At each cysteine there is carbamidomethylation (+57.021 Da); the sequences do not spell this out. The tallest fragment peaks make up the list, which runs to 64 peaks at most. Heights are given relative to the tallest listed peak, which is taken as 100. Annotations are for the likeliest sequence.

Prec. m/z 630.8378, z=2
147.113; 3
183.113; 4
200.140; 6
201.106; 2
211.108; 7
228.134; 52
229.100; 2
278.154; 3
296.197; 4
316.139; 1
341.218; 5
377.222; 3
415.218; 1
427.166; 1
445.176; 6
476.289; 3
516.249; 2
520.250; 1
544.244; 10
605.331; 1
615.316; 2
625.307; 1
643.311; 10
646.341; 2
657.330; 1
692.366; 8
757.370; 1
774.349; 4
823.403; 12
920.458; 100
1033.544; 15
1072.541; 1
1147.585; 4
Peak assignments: y8+ at 920.458 | b2+ at 228.134 | y9+ at 1033.544 | y7+ at 823.403 | internal PMSEV at 544.244 | internal PMSEVV at 643.311 | y6+ at 692.366 | b2-NH3+ at 211.108 | a2+ at 200.140 | internal PMSE at 445.176 | b3+ at 341.218 | y10+ at 1147.585 | y3+ at 377.222 | y4+ at 476.289 | y2+ at 278.154 | y1+ at 147.113 | internal PM at 229.100 | internal PM-CO at 201.106 | internal SEVV at 415.218 | y5+ at 605.331
Leading candidate: LNLPMSEVVMK
Conf.: almost certain
Chemical formula: C55H97N13O16S2
Monoisotopic mass: 1259.6618 Da
Mass error: -0.6 ppm
Cleavages seen: 10 of 10
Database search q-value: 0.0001
Protein: E1 ubiquitin-activating enzyme (LOC113501820, A0A7E5WEQ8)
Residues: 993-1003
Organism: Trichoplusia ni
Measured neutral mass: 1259.661 Da

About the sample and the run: The study covers Spodoptera frugiperda and Trichoplusia ni. Recorded for this sample: strain: High Five; material: cells; extract: tryptic peptides, high pH reversed-phase prefractionated; method: MaxQuant Andromeda peak list, HCD FTMS. Digestion protease: trypsin. Fragments with a clear isotope pattern were recalculated as singly charged ions.